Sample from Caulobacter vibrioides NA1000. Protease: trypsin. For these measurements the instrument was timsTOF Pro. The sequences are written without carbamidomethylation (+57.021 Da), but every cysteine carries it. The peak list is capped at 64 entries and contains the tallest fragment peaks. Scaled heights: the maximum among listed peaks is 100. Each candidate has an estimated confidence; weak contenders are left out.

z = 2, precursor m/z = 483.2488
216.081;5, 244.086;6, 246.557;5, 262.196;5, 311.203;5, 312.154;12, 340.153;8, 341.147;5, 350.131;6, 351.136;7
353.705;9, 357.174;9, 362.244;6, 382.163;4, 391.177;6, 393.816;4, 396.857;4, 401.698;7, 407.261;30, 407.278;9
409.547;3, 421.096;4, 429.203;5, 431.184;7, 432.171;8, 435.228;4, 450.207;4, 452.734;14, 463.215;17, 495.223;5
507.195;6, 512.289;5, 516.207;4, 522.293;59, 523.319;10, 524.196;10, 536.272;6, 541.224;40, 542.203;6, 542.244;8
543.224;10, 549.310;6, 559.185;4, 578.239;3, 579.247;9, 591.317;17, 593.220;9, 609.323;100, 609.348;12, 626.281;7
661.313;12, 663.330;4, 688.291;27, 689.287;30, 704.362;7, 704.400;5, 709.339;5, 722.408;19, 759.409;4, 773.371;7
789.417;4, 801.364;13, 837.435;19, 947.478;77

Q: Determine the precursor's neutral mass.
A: Using (m/z − 1.00728) × 2, the mass is 964.483 Da.

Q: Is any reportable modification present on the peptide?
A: No, nothing to report.

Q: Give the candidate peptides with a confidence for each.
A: QDLSDFLK
How sure: 0.99

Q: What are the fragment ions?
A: 340.153: b3-17, 350.131: internal-SDF, 357.174: b3, 407.261: y3, 463.215: internal-LSDF, 522.293: y4, 541.224: b5-18, 542.203: b5-17, 591.317: y5-18, 609.323: y5, 688.291: b6-18, 704.400: y6-18, 722.408: y6, 837.435: y7

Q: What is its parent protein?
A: UDP-N-acetylenolpyruvoylglucosamine reductase (murB, B8H085), residues 42 to 49.

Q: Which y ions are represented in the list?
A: y3, y4, y5, y6 and y7.

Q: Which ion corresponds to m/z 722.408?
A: m/z 722.408 is due to y6, that is, the last 6 residues (LSDFLK), charge 1+.